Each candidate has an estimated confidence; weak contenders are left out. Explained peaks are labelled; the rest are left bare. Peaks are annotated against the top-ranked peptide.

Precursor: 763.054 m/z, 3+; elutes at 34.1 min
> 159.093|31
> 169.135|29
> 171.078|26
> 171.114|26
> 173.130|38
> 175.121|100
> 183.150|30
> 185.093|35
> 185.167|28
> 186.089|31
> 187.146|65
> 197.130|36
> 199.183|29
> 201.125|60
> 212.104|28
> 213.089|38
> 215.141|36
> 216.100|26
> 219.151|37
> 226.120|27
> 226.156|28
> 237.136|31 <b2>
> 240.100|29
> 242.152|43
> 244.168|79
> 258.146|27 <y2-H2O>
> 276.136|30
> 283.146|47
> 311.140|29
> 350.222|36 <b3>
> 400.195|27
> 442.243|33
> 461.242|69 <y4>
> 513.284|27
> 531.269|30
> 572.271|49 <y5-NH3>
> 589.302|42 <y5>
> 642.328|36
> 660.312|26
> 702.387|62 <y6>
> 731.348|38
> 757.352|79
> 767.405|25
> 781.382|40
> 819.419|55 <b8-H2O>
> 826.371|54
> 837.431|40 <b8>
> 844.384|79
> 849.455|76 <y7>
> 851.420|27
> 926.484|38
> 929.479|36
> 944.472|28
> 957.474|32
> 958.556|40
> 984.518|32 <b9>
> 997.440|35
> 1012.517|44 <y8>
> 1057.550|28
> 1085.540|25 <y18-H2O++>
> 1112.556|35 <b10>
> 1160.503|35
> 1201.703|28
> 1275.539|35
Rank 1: VHLQQSGSFQYYFLQGQEK (99%)
Theoretical neutral mass: 2286.1069 Da
Explained intensity: 25%
Bonds covered: 10 of 18
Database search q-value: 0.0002
From protein: Glycogen debranching enzyme (Agl, A6HVA9)
Protein positions: 83-101
Species: Rattus norvegicus

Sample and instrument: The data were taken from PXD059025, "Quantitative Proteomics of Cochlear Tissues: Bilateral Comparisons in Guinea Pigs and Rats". Species in the dataset: Rattus norvegicus and Cavia porcellus. Recorded for this sample: run type: fraction series; material: cochlea (whole tissue); health: healthy; extract: SDS-PAGE in-gel trypsin digest; fraction: gel slice 2. The peptides result from digestion with trypsin. How were the spectra acquired? On Q Exactive, using HCD.